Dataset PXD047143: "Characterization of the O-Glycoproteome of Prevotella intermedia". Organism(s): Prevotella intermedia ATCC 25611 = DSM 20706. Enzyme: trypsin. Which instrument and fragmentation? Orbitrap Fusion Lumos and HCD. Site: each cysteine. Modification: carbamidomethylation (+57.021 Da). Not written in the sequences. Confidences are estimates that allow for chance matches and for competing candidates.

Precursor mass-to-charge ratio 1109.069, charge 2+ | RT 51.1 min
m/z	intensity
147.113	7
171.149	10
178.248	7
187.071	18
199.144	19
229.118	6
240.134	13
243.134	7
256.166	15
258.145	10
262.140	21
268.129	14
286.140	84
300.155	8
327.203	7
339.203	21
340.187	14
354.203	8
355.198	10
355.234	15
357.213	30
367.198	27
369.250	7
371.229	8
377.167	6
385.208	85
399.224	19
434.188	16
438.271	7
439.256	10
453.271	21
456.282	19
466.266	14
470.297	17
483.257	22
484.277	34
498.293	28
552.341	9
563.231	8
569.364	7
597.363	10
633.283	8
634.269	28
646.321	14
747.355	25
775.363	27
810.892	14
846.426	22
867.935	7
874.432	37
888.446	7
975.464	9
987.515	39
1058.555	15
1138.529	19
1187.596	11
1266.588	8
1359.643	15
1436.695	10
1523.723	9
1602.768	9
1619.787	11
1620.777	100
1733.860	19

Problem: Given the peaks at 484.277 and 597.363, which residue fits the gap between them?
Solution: The match is leucine or isoleucine (L/I): gap 113.086, residue mass 113.084.

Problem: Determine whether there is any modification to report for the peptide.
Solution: Yes. Modification(s): deamidation on N19.

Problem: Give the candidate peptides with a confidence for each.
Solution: EGVVVLPSGLQYEVIAEGN[+0.9840]DK, very high, 99%

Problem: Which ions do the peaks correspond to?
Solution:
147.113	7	y1
171.149	10	int VV-CO
178.248	7	none
187.071	18	b2
199.144	19	int VV
229.118	6	int EV
240.134	13	none
243.134	7	none
256.166	15	int GVV
258.145	10	a3
262.140	21	y2
268.129	14	b3-H2O
286.140	84	b3
300.155	8	none
327.203	7	none
339.203	21	none
340.187	14	none
354.203	8	none
355.198	10	int LPSG
355.234	15	int GVVV
357.213	30	a4
367.198	27	b4-H2O
369.250	7	none
371.229	8	none
377.167	6	y3
385.208	85	b4
399.224	19	none
434.188	16	y4
438.271	7	none
439.256	10	none
453.271	21	none
456.282	19	a5
466.266	14	b5-H2O
470.297	17	none
483.257	22	int PSGLQ
484.277	34	b5
498.293	28	none
552.341	9	none
563.231	8	y5
569.364	7	a6
597.363	10	b6
633.283	8	none
634.269	28	y6
646.321	14	int PSGLQY
747.355	25	y7
775.363	27	none
810.892	14	y15++
846.426	22	y8
867.935	7	none
874.432	37	none
888.446	7	none
975.464	9	y9
987.515	39	none
1058.555	15	none
1138.529	19	y10
1187.596	11	none
1266.588	8	y11
1359.643	15	none
1436.695	10	y13
1523.723	9	y14
1602.768	9	y15-H2O
1619.787	11	none
1620.777	100	y15
1733.860	19	y16

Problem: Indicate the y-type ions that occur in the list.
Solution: y1, y2, y3, y4, y5, y6, y7, y8, y9, y10, y11, y13, y14, y15 and y16.